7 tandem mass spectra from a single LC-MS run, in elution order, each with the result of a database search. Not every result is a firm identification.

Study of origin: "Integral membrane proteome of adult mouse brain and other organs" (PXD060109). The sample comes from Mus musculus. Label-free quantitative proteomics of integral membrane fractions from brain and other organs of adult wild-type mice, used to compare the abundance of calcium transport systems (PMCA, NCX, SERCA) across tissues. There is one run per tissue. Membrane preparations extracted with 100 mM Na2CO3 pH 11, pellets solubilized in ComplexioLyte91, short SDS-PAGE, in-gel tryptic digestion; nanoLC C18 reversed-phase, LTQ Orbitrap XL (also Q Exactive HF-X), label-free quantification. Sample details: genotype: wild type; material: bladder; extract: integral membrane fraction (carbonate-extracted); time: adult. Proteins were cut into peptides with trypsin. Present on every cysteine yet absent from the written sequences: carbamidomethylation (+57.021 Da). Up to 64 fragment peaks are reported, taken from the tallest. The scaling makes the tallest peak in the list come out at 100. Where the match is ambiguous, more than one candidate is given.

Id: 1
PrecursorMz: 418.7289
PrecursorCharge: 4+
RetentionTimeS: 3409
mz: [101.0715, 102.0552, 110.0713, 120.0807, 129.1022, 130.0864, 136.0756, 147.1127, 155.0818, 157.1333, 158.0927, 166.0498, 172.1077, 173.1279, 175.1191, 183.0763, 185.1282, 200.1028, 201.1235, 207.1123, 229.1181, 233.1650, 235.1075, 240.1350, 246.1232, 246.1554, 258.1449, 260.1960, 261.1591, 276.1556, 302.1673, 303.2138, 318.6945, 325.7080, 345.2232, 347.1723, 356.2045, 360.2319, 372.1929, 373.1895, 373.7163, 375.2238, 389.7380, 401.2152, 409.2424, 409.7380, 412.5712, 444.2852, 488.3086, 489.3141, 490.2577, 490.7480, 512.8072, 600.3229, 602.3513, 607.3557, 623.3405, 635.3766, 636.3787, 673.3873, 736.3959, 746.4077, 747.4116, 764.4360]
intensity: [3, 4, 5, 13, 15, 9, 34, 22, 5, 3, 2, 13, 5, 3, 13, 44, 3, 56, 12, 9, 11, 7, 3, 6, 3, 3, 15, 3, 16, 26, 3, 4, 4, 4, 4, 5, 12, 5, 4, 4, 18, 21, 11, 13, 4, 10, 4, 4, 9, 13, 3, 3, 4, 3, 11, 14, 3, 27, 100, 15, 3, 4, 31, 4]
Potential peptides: unassigned

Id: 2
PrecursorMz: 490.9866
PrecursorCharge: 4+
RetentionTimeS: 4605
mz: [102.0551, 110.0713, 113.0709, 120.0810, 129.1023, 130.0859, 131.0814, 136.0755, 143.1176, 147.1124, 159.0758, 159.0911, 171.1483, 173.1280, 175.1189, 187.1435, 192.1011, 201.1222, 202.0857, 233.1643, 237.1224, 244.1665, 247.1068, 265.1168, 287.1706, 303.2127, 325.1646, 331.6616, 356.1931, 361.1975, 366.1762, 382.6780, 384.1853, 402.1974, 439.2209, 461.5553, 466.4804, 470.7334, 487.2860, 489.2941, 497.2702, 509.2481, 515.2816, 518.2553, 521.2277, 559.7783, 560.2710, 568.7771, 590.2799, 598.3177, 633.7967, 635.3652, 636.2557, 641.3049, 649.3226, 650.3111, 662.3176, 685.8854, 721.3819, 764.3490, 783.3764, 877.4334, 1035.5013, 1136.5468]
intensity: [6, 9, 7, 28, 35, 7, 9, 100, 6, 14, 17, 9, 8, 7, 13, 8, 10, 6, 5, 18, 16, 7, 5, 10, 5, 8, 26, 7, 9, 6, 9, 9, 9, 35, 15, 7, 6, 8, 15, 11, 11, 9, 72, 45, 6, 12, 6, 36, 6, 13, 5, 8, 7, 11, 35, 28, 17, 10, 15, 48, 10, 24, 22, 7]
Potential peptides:
#1 KGTDIM(ox)YTGTLDCWRK - 99%
Elemental formula: C84H133N23O27S2 | Monoisotopic mass: 1959.9183 Da | Protein: ADP/ATP translocase 2 (Slc25a5, P51881) | Position in protein: 245-260
Labelled peaks:
  129.1023 y1-H2O
  130.0859 y1-NH3
  131.0814 internal-GT-CO
  136.0755 immonium Y
  147.1124 y1
  159.0758 internal-GT
  159.0911 immonium W
  237.1224 internal-YT-CO
  247.1068 internal-YT-H2O
  265.1168 internal-YT
  287.1706 b3
  303.2127 y2
  325.1646 y4++
  331.6616 b6++
  382.6780 y5++
  384.1853 b4-H2O
  402.1974 b4
  439.2209 y6++
  487.2860 a5
  489.2941 y3
  497.2702 b5-H2O
  509.2481 y8-H2O++
  515.2816 b5
  518.2553 y8++
  559.7783 y9-H2O++
  568.7771 y9++
  598.3177 b6-CH4SO
  641.3049 y10-H2O++
  649.3226 y4
  650.3111 y10++
  662.3176 b6
  764.3490 y5
  877.4334 y6
  1035.5013 y8
  1136.5468 y9

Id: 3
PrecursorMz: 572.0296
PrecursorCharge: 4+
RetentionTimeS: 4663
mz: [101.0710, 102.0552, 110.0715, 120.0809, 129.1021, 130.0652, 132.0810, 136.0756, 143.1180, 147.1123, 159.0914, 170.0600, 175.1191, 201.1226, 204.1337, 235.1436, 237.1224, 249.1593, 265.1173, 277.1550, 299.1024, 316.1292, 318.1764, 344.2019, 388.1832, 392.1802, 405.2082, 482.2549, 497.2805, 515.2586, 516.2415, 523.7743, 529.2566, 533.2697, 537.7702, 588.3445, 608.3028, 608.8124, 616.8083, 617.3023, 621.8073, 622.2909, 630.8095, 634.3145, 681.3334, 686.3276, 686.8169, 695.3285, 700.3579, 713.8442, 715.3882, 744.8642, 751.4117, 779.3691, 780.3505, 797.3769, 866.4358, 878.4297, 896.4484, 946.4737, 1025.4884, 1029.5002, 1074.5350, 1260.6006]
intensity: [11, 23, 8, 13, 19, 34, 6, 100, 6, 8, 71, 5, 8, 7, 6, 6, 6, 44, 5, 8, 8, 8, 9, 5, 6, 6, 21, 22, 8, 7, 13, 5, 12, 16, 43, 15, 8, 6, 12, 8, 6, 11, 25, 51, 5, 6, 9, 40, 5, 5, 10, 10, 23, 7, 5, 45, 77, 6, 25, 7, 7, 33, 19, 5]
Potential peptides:
#1 KRPDFASSGQWEVYTQSNGK - 99%
Elemental formula: C100H149N29O33 | Monoisotopic mass: 2284.0873 Da | Protein: Dimethylaniline monooxygenase [N-oxide-forming] 2 (Fmo2, Q8K2I3) | Position in protein: 115-134
Labelled peaks:
  101.0710 immonium Q
  102.0552 immonium E
  120.0809 immonium F
  129.1021 y1-H2O
  136.0756 immonium Y
  147.1123 y1
  159.0914 immonium W
  204.1337 y2
  237.1224 internal-YT-CO
  265.1173 internal-YT
  316.1292 internal-WE
  318.1764 y3
  388.1832 y4-NH3
  405.2082 y4
  497.2805 b4
  515.2586 y5-H2O
  516.2415 y5-NH3
  529.2566 b10-NH3++
  533.2697 y5
  537.7702 b10++
  621.8073 b11-H2O++
  622.2909 b11-NH3++
  630.8095 b11++
  634.3145 y6
  686.3276 b12-H2O++
  686.8169 b12-NH3++
  695.3285 b12++
  715.3882 b6
  744.8642 b13++
  779.3691 y7-H2O
  780.3505 y7-NH3
  797.3769 y7
  878.4297 y8-H2O
  896.4484 y8
  946.4737 b9
  1025.4884 y9
  1074.5350 b10
  1260.6006 b11
Probably mixed in: IYDYNSVIR [z=2] - y1 175.1191, b2 277.1550, b3 392.1802, y5 588.3445, y6 751.4117, y7 866.4358, y8 1029.5002

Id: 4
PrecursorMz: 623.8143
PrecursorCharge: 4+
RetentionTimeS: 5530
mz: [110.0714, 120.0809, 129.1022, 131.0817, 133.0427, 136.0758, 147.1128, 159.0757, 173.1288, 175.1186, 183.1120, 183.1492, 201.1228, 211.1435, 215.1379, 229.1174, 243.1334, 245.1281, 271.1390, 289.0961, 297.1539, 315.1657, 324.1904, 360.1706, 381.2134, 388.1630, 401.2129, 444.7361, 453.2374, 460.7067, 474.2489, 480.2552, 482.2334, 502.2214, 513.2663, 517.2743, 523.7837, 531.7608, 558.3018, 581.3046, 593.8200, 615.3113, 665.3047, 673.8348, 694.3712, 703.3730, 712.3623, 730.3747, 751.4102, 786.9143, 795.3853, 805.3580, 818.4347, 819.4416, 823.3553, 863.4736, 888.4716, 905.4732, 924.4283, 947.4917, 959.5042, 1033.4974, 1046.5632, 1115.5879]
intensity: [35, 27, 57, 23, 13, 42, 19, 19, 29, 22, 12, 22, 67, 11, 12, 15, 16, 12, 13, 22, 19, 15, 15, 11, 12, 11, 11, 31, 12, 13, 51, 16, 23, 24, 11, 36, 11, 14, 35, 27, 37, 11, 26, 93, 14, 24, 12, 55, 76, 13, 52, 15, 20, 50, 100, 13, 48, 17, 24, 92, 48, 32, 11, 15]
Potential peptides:
#1 SAYKGDSGGPLLCAGVAHGIVSYGR - 99%
Elemental formula: C108H170N32O34S | Monoisotopic mass: 2491.2278 Da | Protein: Mast cell protease 4 (Mcpt4, P21812) | Position in protein: 196-220
Labelled peaks:
  110.0714 immonium H
  131.0817 a2
  133.0427 immonium C(cam)
  136.0758 immonium Y
  159.0757 b2
  175.1186 y1
  183.1492 internal-PL-CO
  211.1435 internal-PL
  245.1281 b5-H2O++
  289.0961 internal-CAG
  388.1630 internal-CAGV
  444.7361 y8++
  460.7067 b10++
  480.2552 y9++
  482.2334 y4
  558.3018 y11++
  581.3046 y5
  593.8200 y12++
  673.8348 y13++
  730.3747 y14++
  751.4102 y7
  786.9143 y15++
  805.3580 b9-H2O
  823.3553 b9
  888.4716 y8
  959.5042 y9
  1033.4974 b11
  1115.5879 y11

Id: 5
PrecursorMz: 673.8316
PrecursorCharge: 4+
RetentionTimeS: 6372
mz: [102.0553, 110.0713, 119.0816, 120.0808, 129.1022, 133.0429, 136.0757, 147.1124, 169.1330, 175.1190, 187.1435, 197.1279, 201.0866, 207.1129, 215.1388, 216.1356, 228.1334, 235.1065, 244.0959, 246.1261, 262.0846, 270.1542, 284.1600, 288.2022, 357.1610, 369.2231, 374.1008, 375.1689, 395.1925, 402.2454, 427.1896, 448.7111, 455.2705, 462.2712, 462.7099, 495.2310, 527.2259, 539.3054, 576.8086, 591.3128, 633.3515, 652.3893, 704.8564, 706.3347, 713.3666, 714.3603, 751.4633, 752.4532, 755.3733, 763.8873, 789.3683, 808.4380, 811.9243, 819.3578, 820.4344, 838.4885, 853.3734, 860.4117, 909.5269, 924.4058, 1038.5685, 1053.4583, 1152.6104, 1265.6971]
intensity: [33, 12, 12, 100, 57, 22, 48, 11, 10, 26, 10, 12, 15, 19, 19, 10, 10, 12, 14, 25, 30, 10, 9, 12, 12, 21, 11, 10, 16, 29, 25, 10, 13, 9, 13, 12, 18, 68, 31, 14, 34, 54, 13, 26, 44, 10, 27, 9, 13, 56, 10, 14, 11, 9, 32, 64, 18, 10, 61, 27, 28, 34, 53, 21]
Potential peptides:
#1 FSKVEDM(ox)AELTCLNEASVLHNLR - 99%
Elemental formula: C114H186N32O39S2 | Monoisotopic mass: 2691.2996 Da | Protein: Myosin-11 (Myh11, O08638) | Position in protein: 84-106
Labelled peaks:
  102.0553 immonium E
  110.0713 immonium H
  120.0808 immonium F
  133.0429 immonium C(cam)
  175.1190 y1
  187.1435 internal-LT-CO
  197.1279 internal-LT-H2O
  201.0866 internal-AE
  207.1129 a2
  215.1388 internal-LT
  216.1356 internal-SK
  228.1334 internal-LN
  235.1065 b2
  262.0846 internal-TC
  270.1542 y4++
  288.2022 y2
  357.1610 internal-LTC-H2O
  375.1689 internal-LTC
  402.2454 y3
  427.1896 b7++
  455.2705 y8++
  462.2712 b4
  462.7099 b8++
  527.2259 b9++
  539.3054 y4
  576.8086 y10++
  591.3128 b5
  633.3515 y11++
  652.3893 y5
  704.8564 y12-NH3++
  706.3347 b6
  713.3666 y12++
  751.4633 y6
  755.3733 y13-NH3++
  763.8873 y13++
  811.9243 y14-NH3++
  819.3578 b14-NH3++
  820.4344 y14++
  838.4885 y7
  853.3734 b7
  860.4117 b8-CH4SO
  909.5269 y8
  924.4058 b8
  1038.5685 y9
  1053.4583 b9
  1152.6104 y10
  1265.6971 y11

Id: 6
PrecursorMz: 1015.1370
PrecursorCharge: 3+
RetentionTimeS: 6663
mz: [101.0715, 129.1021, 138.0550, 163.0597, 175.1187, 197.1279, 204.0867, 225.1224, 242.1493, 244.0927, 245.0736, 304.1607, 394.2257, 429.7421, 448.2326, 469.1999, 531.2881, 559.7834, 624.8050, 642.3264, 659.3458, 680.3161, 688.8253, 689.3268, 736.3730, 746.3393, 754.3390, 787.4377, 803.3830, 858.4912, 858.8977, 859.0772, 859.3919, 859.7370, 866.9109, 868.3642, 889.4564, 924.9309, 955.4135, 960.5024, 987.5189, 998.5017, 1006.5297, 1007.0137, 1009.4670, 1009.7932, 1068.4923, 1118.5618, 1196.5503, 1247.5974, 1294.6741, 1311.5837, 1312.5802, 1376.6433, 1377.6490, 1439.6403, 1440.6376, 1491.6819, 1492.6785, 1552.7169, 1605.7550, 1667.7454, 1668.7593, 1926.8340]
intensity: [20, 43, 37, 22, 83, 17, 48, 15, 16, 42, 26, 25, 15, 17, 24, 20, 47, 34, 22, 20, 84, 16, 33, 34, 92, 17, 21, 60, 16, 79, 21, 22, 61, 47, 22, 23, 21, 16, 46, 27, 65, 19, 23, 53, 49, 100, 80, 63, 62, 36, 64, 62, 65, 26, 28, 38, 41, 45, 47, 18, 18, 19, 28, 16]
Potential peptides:
#1 (pyro)-QLEDERNSLQDQLDEEMEAKQNLER - 99%
Elemental formula: C123H199N37O51S | Monoisotopic mass: 3042.3836 Da | Protein: Myosin-11 (Myh11, O08638) | Position in protein: 1340-1364
Labelled peaks:
  101.0715 immonium Q
  175.1187 y1
  197.1279 a2
  225.1224 b2
  242.1493 internal-LQ
  244.0927 internal-QD
  304.1607 y2
  394.2257 y6++
  429.7421 y7++
  531.2881 y4
  559.7834 y9++
  642.3264 y5-NH3
  659.3458 y5
  680.3161 y11-NH3++
  688.8253 y11++
  689.3268 y11++ isotope
  746.3393 y12++
  754.3390 b6
  787.4377 y6
  866.9109 y14++
  955.4135 b8
  987.5189 y8
  1009.4670 p-NH3+++
  1009.7932 p-NH3+++ isotope
  1068.4923 b9
  1118.5618 y9
  1196.5503 b10
  1247.5974 y10
  1311.5837 b11
  1312.5802 b11 isotope
  1376.6433 y11
  1377.6490 y11 isotope
  1439.6403 b12
  1440.6376 b12 isotope
  1491.6819 y12
  1492.6785 y12 isotope
  1552.7169 b13
  1667.7454 b14
  1668.7593 b14 isotope

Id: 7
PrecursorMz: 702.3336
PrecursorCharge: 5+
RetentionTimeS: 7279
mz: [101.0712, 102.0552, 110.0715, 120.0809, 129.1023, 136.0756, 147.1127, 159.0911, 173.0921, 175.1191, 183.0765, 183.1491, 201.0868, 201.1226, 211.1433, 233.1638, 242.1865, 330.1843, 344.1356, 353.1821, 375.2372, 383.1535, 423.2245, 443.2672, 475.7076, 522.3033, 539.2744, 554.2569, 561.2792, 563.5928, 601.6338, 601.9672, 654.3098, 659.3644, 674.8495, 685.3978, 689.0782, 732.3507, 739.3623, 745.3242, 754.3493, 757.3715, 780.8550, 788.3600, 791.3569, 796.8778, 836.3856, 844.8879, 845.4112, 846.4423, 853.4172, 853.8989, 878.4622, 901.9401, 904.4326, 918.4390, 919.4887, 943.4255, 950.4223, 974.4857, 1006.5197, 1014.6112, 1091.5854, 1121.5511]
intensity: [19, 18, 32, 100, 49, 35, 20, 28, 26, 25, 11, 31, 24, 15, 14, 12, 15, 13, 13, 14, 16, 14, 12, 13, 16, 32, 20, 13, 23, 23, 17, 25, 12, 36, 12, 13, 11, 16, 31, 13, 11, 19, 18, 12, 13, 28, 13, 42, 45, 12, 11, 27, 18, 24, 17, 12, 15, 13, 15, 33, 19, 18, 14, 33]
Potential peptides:
#1 FRCPETLFQPSFIGMESAGIHETTYNSIM(ox)K - 50%
#2 FRCPETLFQPSFIGM(ox)ESAGIHETTYNSIMK - 10%
#3 none of these - 40%
Labelled peaks (best match):
  101.0712 immonium Q
  102.0552 immonium E
  110.0715 immonium H
  120.0809 immonium F
  129.1023 y1-H2O
  136.0756 immonium Y
  147.1127 y1
  732.3507 y13-NH3++
  754.3493 y6-NH3
  791.3569 b6
  904.4326 b7